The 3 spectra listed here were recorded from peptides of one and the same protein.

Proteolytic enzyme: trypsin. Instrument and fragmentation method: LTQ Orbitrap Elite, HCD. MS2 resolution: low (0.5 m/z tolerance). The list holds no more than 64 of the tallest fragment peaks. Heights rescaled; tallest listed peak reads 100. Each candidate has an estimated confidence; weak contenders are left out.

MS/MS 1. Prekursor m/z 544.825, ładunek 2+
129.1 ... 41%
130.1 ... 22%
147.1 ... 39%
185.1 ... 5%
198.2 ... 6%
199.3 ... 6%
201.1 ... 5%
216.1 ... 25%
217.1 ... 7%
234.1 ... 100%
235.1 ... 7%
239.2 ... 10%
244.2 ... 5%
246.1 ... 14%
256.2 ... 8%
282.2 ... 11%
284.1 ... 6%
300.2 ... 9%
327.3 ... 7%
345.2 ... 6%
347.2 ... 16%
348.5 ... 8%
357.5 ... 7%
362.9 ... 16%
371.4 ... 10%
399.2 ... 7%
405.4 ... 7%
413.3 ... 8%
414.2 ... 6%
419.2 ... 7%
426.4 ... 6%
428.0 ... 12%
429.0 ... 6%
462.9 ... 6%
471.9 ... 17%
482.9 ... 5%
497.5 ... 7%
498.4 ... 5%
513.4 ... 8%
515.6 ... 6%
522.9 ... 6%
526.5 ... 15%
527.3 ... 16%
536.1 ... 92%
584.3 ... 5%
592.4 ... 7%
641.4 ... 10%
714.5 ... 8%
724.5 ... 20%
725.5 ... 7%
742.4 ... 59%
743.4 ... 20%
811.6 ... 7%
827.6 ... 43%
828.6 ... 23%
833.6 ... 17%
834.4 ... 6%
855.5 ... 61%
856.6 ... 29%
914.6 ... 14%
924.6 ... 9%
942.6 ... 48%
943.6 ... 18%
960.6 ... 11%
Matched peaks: 129.1: y1-H2O; 147.1: y1; 216.1: y2-H2O; 234.1: y2; 239.2: b2-NH3; 256.2: b2; 327.3: b3; 347.2: y3; 426.4: b4; 471.9: b10 2+; 536.1: prec-H2O 2+; 584.3: b6; 592.4: y6; 641.4: b7; 714.5: a8; 724.5: b8-H2O; 742.4: b8; 743.4: b8 13C; 833.6: y9; 834.4: y9 13C; 855.5: b9; 856.6: b9 13C; 914.6: a10; 924.6: b10-H2O; 942.6: b10; 943.6: b10 13C
Match: VRAVASGTISK [99%]

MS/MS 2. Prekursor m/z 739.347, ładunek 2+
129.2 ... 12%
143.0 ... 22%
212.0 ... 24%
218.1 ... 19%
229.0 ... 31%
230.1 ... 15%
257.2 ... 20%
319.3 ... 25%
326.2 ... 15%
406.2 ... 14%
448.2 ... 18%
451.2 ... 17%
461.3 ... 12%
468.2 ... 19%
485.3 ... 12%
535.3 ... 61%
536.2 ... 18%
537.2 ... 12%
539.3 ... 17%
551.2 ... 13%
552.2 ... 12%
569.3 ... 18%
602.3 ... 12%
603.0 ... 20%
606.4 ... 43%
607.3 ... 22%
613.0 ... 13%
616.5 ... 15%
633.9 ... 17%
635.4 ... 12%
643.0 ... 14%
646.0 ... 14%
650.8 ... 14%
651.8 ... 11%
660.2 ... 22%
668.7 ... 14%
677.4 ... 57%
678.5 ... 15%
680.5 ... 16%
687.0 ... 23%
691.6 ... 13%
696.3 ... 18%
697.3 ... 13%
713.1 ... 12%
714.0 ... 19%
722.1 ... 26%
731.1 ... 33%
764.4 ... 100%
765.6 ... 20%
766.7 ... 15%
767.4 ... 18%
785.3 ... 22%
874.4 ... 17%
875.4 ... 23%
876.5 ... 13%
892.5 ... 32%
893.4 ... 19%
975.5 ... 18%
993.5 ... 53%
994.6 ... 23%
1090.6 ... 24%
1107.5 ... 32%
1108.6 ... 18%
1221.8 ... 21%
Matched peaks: 143.0: b2; 218.1: y2; 229.0: a3; 257.2: b3; 319.3: y3; 448.2: y4; 468.2: b5-NH3; 485.3: b5; 535.3: y5; 536.2: y5 13C; 569.3: b6-NH3; 606.4: y6; 607.3: y6 13C; 677.4: y7; 678.5: y7 13C; 696.3: b7-H2O; 764.4: y8; 765.6: y8 13C; 874.4: y9-H2O; 875.4: y9-NH3; 876.5: y9-NH3 13C; 892.5: y9; 893.4: y9 13C; 975.5: y10-H2O; 993.5: y10; 994.6: y10 13C; 1107.5: y11; 1108.6: y11 13C
Match: AANNNTQSAASETAK [99%]

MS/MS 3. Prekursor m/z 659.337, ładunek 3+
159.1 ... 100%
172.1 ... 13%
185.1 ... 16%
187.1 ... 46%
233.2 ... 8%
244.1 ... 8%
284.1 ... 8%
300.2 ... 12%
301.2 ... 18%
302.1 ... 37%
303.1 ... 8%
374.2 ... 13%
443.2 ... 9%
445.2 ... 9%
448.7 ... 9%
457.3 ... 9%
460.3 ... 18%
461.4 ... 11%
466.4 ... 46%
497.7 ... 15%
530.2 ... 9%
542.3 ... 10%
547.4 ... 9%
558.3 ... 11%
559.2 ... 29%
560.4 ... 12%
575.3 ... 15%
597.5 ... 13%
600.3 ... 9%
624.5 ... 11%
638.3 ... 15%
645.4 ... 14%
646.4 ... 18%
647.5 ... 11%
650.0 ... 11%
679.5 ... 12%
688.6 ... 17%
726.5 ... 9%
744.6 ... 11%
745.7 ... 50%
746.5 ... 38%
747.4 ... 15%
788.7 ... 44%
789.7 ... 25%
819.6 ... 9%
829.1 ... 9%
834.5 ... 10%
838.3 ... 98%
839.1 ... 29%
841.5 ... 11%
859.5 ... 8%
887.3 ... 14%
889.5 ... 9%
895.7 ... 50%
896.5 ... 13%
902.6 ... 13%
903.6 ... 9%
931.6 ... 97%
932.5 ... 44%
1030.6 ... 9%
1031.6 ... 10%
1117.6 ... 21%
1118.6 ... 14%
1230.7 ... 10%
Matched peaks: 159.1: a2; 187.1: b2; 302.1: b3; 460.3: y4; 466.4: y9 2+; 558.3: y5-NH3; 559.2: y11 2+ or y16 3+; 575.3: y5; 646.4: y6; 688.6: y13-H2O 2+; 745.7: y14 2+; 747.4: y7; 829.1: y16-H2O 2+; 834.5: y8; 838.3: y16 2+; 841.5: b8-H2O; 859.5: b8; 895.7: y17 2+; 931.6: y9; 932.5: y9 13C; 1030.6: y10; 1117.6: y11; 1118.6: y11 13C; 1230.7: y12
Match: SVDPSPYLSVPSTADKQGK [99%]

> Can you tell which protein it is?
Peptidase M23 (Ccel_0282, B8I589, Ruminiclostridium cellulolyticum).

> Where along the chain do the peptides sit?
AANNNTQSAASETAK (79-93), VRAVASGTISK (163-173), SVDPSPYLSVPSTADKQGK (245-263).

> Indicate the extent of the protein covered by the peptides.
They account for 45 of the protein's 263 residues (17%).